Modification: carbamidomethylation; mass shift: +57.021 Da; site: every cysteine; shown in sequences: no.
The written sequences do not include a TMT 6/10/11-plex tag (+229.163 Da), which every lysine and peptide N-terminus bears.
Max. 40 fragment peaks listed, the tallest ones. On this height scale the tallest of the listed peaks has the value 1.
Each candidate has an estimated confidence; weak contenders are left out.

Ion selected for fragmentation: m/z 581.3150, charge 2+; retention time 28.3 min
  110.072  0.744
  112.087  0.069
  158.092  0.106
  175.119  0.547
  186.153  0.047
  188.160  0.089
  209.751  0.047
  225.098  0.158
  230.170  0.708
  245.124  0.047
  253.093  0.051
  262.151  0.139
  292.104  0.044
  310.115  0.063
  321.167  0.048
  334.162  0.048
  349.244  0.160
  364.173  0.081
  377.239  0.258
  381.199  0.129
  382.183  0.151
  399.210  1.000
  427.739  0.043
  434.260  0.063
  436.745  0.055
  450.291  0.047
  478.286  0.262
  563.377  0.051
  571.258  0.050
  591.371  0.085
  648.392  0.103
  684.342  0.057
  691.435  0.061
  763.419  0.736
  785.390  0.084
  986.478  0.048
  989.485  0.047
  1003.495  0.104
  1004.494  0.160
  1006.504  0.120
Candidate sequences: {"FTIGDHSR": 0.99}
Modified residues: only the fixed ones
Molecular formula: C48[13C]4H81N14[15N]O15
Monoisotopic mass: 1160.6141 Da
Cleavages seen: 7 of 7
Organism: Homo sapiens
Neutral mass: 1160.615 Da
Ion assignments: 399.210 = y3 | 110.072 = imm H | 763.419 = b5 | 230.170 = cleaved tag | 175.119 = y1 | 478.286 = b2 | 377.239 = b1 | 349.244 = a1 | 225.098 = internal HS | 382.183 = y3-NH3 | 262.151 = y2 | 381.199 = y3-H2O | 158.092 = y1-NH3 | 648.392 = b4 | 591.371 = b3 | 785.390 = y7 | 112.087 = imm R-NH3 | 310.115 = internal GDH | 684.342 = y6 | 253.093 = internal DH | 563.377 = a3 | 571.258 = y5 | 334.162 = y6-NH3++ | 450.291 = a2 | 245.124 = y2-NH3

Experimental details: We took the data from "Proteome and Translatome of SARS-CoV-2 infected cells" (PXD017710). The specimen is from Homo sapiens. Sample conditions: run type: fraction series; material: cells; fraction: 8. Digested with trypsin. Instrument and fragmentation method: Q Exactive HF, HCD.